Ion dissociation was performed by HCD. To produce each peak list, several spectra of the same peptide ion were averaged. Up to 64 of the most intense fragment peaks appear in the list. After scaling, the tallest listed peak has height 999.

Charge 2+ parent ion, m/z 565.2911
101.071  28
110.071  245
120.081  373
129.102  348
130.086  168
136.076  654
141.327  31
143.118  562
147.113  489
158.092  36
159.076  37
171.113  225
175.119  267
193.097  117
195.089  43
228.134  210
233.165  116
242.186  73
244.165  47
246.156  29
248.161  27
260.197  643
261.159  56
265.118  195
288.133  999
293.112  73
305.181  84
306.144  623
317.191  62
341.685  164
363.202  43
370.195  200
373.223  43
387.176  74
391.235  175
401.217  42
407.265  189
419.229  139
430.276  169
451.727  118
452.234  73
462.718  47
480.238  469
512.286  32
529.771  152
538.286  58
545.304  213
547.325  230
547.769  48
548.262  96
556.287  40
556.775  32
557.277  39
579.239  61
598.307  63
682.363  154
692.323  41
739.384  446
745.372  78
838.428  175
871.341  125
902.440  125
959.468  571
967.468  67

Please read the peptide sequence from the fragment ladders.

The 2+ precursor at m/z 565.2911 corresponds to a neutral mass of 1128.568 Da.

The y ladder begins at 19.018 (water plus a proton) and is read from the C-terminus:
y1 175.119: +156.101 = R
y2 246.156: +71.037 = A
y3 317.191: +71.035 = A
y4 430.276: +113.085 = L/I
y5 545.304: +115.028 = D
y6 682.363: +137.059 = H
y7 739.384: +57.021 = G
y8 902.440: +163.056 = Y
y9 959.468: +57.028 = G
End of the y ladder to MH+: 170.11 = a gap (could be A + V, or G + L/I, in either order)

In the b series, reading runs from the N-terminus and begins at a proton (1.007):
b2 171.113: +170.106 = a gap (could be A + V, or G + L/I, in either order)
b3 228.134: +57.021 = G

Result: (170.106 Da)GYGHDLAAR, incomplete where a mass is shown. Mass does not tell L from I, so L stands for either.

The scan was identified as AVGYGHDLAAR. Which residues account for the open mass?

The gap of 170.106 is AV, calculated 170.106.
Total: 1128.568 Da calculated, 1128.568 Da from the precursor.

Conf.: very strong, 99%
Peak annotations: 110.071 [H immonium] | 136.076 [Y immonium] | 143.118 [a2] | 158.092 [y1-NH3] | 171.113 [b2] | 175.119 [y1] | 195.089 [internal GH] | 228.134 [b3] | 246.156 [y2] | 317.191 [y3] | 341.685 [y6(2+)] | 370.195 [y7(2+)] | 430.276 [y4] | 451.727 [y8(2+)] | 452.234 [y8(2+) isotope] | 480.238 [y9(2+)] | 529.771 [y10(2+)] | 545.304 [y5] | 556.287 [precursor-H2O(2+)] | 556.775 [precursor-NH3(2+)] | 557.277 [precursor-NH3(2+) isotope] | 682.363 [y6] | 739.384 [y7] | 902.440 [y8] | 959.468 [y9]